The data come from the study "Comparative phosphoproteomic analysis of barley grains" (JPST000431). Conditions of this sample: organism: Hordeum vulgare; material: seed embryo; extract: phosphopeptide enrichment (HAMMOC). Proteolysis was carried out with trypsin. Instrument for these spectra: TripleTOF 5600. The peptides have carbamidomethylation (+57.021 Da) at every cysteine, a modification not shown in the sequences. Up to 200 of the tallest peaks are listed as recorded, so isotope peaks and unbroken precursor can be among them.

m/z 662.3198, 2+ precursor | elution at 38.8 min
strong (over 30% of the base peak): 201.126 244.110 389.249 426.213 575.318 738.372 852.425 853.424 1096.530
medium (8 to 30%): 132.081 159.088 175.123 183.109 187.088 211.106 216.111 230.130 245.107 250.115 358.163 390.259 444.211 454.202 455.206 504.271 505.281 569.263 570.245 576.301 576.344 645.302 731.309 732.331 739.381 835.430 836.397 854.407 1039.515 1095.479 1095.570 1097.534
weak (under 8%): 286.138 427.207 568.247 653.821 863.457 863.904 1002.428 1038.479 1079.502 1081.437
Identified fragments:
| m/z | ion |
|---|---|
| 159.088 | immonium W |
| 201.126 | a2+ |
| 211.106 | b2-H2O+ |
| 286.138 | b3+ |
| 389.249 | y3+ |
| 454.202 | b4-H2O+ |
| 504.271 | y4+ |
| 568.247 | b5-H2O+ |
| 575.318 | y5+ |
| 731.309 | b6-H2O+ |
| 738.372 | y6+ |
| 739.381 | y6+ M+1 |
| 852.425 | y7+ |
| 1038.479 | y8+ |
Leading candidate: EVGWNYADTIR
Assignment confidence: 0.99
Not ruled out: none found
Modified residues: none
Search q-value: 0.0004
Residues whose order the peaks leave open: E1-G3, T9-R11